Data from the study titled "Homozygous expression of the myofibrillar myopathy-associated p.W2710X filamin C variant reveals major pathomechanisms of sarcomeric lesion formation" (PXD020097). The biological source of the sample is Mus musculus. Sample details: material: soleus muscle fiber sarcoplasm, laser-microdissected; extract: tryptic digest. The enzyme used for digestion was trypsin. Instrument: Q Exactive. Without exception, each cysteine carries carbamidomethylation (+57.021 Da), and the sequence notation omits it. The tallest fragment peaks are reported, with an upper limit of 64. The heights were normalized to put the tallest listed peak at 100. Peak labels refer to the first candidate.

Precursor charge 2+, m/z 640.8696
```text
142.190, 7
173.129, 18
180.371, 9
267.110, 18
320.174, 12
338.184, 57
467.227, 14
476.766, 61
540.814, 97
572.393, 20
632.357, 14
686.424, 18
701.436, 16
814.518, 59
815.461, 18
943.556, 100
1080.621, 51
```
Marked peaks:
ion	m/z
a2	173.129
HE internal	267.110
b3-H2O	320.174
b3	338.184
b4	467.227
y8 2+	540.814
y4	572.393
precursor-NH3 2+	632.357
y5	701.436
y6	814.518
y7	943.556
y8	1080.621
Peptide: SIHELEK[Formyl]IRK 85%; SIHELEKIRK[Formyl] 5%
Localization is not certain.
Modifications: formylation on K7 | Precursor mass error: -0.1 ppm | Intensity explained: 81% | Cleavages seen: 5 of 9 | Source protein: Myosin-7 (Myh7, Q91Z83) | Observed mass: 1279.725 Da